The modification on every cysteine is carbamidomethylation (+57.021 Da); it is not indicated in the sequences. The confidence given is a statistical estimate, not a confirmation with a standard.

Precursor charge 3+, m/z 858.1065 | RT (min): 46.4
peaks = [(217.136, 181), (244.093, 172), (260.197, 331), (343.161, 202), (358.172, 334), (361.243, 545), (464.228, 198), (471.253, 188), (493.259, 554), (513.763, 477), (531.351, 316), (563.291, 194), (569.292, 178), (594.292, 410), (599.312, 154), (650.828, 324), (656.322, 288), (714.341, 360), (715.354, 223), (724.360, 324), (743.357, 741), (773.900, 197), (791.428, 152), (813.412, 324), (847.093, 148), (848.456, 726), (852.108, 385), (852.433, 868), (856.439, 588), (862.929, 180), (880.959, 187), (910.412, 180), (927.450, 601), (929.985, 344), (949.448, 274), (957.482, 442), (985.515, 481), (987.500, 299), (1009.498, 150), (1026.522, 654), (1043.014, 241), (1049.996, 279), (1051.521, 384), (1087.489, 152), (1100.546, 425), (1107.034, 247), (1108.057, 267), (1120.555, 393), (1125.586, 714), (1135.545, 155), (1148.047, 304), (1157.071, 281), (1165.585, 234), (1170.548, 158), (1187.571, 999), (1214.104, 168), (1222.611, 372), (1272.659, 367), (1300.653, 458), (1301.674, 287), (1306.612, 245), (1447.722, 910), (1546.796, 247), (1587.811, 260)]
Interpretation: KNDLQDVNVVFLSDHGMEGITLK
Estimated confidence: 99%
Formula: C112H182N30O37S | Calculated monoisotopic mass: 2571.3003 Da | Intensity explained: 80% | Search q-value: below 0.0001 | Species: Nezara viridula | Measured neutral mass: 2571.298 Da | Residues the ladder does not order: M17-E18, L22-K23
Assignments: y2 (260.197); y3 (361.243); y5 (531.351); y7 (791.428); y8 (848.456); y9 (985.515); y9^2 (493.259); y10 (1100.546); y11 (1187.571); y11^2 (594.292); y12 (1300.653); y12^2 (650.828); y13 (1447.722); y13^2 (724.360); y14 (1546.796); y14^2 (773.900); y17^2 (929.985); y18^2 (987.500); y19^2 (1051.521); y20^2 (1108.057); y21^2 (1165.585); y22^2 (1222.611); b3 (358.172); b4 (471.253); b5 (599.312); b6 (714.341); b7 (813.412); b8 (927.450); b8^2 (464.228); b9 (1026.522); b9^2 (513.763); b10 (1125.586); b10^2 (563.291); b11 (1272.659); b14 (1587.811); b15^2 (862.929); b19^2 (1049.996); b21^2 (1157.071); y11-17 (1170.548); y13-18^2 (715.354); y19-17^2 (1043.014); y22-17^2 (1214.104); b8-17 (910.412); b9-17 (1009.498); b21-18^2 (1148.047); precursor-18^3 (852.108); precursor-17^3 (852.433); int(QD) (244.093); int(NDL) (343.161)

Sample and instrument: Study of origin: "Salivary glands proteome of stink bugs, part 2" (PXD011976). The sample originates from Nezara viridula. Recorded for this sample: material: salivary glands; sex and stage: mature female; extract: soluble protein extract, trypsin digest. Proteins were digested with trypsin. Spectra from Q Exactive Plus.